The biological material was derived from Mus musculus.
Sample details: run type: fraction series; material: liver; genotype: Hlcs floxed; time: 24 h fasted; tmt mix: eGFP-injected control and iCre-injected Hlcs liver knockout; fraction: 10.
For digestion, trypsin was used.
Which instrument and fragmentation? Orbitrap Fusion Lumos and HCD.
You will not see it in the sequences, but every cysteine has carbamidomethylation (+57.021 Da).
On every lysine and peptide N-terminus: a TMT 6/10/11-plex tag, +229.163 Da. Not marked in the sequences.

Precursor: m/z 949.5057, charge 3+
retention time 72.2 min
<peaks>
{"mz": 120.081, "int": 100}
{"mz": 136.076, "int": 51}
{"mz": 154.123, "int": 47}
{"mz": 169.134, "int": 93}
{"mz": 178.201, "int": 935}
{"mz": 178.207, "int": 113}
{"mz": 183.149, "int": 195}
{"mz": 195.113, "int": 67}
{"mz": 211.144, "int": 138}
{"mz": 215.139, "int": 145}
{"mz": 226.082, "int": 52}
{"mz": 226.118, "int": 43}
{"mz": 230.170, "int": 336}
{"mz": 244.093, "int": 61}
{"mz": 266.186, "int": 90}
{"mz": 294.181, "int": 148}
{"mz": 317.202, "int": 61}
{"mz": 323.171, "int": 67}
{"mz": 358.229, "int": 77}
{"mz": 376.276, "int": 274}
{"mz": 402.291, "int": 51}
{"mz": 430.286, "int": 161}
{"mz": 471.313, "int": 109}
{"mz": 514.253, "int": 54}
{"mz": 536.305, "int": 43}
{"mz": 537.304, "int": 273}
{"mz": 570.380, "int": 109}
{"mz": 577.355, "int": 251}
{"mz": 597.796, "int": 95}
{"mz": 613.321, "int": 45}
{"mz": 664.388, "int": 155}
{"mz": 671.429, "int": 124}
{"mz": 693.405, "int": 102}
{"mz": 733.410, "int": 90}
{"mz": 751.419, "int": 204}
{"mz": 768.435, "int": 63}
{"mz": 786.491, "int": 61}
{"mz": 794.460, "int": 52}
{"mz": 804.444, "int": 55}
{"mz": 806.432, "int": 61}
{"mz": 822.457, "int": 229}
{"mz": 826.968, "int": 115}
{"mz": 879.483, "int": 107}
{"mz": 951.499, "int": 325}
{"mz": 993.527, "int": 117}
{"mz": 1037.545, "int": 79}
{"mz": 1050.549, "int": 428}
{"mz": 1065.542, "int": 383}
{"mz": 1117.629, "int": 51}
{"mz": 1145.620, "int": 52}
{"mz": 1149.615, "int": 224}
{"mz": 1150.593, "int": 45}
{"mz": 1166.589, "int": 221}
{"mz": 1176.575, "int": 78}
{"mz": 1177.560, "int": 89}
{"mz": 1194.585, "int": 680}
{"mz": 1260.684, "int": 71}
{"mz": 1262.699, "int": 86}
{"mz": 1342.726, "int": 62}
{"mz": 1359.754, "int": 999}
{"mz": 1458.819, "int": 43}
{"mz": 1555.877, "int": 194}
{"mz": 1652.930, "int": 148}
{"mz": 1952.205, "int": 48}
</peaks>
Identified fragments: 120.081 immonium F, 183.149 internal PL-CO, 195.113 internal PP, 211.144 internal PL, 215.139 y2, 226.082 internal EN-H2O, 226.118 internal PQ, 230.170 whole tag, 244.093 internal EN, 294.181 internal PPV, 317.202 b1, 323.171 internal PPQ, 402.291 a2, 430.286 b2, 514.253 internal GNWR, 537.304 y5, 577.355 b3, 664.388 b4, 693.405 y6, 733.410 b5-H2O, 751.419 b5, 794.460 a6, 804.444 b6-H2O, 822.457 b6, 826.968 y15 2+, 879.483 y7, 951.499 b7, 993.527 y8, 1037.545 a8, 1050.549 y9, 1065.542 b8, 1149.615 y10, 1166.589 a9, 1176.575 b9-H2O, 1177.560 b9-NH3, 1194.585 b9, 1262.699 y11, 1342.726 y12-NH3, 1359.754 y12, 1458.819 y13, 1555.877 y14, 1652.930 y15
Sequence: SLFSSAENEPPVPLVGNWRPPQPV
How sure: 99%
Formula: C128[13C]4H201N32[15N]O37; Intensity explained: 74%; Bond coverage: 20 of 23; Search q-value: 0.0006; Cleavage: one end was not made by the enzyme; Residues the ladder does not order: P20-Q22, P23-V24